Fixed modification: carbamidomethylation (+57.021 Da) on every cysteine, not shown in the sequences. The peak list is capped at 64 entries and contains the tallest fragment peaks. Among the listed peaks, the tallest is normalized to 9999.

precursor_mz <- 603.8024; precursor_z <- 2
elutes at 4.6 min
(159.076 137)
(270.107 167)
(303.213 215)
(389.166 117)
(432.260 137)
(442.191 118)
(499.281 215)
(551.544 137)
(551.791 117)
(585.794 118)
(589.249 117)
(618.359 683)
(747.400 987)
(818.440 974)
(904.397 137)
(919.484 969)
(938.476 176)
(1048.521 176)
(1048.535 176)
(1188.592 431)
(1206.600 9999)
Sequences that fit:
1) GTETAESVEKR - 99%
Matched intensity: 92% | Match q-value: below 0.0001 | Neutral mass: 1205.590 Da | Residues the ladder does not order: G1-T2, S7-V8, K10-R11
Interpreted peaks: 159.076 b2, 270.107 b3-H2O, 303.213 y2, 389.166 b4, 432.260 y3, 442.191 b5-H2O, 589.249 b6, 618.359 y5, 747.400 y6, 818.440 y7, 904.397 b9, 919.484 y8, 1048.521 y9, 1206.600 precursor

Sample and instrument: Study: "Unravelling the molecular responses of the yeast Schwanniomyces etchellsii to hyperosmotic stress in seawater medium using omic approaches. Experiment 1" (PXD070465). Conditions of this sample: organism: Schwanniomyces etchellsii; strain: CECT 11406; material: yeast cells. Digest: trypsin. Spectrometer: TripleTOF 6600+.